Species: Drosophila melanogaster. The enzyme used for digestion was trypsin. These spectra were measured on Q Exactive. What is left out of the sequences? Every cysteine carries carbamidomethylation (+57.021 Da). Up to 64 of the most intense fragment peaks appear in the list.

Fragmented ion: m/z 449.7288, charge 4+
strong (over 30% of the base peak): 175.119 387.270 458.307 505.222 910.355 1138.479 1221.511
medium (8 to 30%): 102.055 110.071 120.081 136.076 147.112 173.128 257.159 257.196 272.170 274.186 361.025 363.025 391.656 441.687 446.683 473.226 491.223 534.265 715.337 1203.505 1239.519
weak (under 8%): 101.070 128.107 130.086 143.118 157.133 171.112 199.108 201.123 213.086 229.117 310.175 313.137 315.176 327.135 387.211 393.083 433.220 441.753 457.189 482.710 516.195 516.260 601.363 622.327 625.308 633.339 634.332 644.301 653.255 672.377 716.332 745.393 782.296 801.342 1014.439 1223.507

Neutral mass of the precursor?
1794.886 Da, where the mass equals 4 times (m/z − 1.00728).

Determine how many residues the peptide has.
The peptide has 15 residues.

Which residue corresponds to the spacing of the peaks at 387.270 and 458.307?
Spacing 71.037 -> alanine (A), residue mass 71.037.

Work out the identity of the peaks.
y1 (175.119), y2 (274.186), y3 (387.270), y4 (458.307), b4 (516.195), b5 (653.255), b5++ (327.135), b6 (782.296), b6++ (391.656), b7 (910.355), b8++ (505.222), b9 (1138.479), b10 (1239.519), y2-NH3 (257.159), b7-H2O++ (446.683), b10-H2O (1221.511), a1 (102.055), VA-CO internal (143.118), VA internal (171.112), TV-CO internal (173.128), TV internal (201.123), VE internal (229.117), imm Q (101.070), imm H (110.071)

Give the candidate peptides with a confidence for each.
1. ERDDHEQVETVALVR: 99%

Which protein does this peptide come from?
2-oxoglutarate dehydrogenase, mitochondrial (Ogdh2, Q95T35), residues 931 to 945 (shared; other genes: 2).

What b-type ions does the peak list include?
b4, b5, b6, b7, b8, b9 and b10.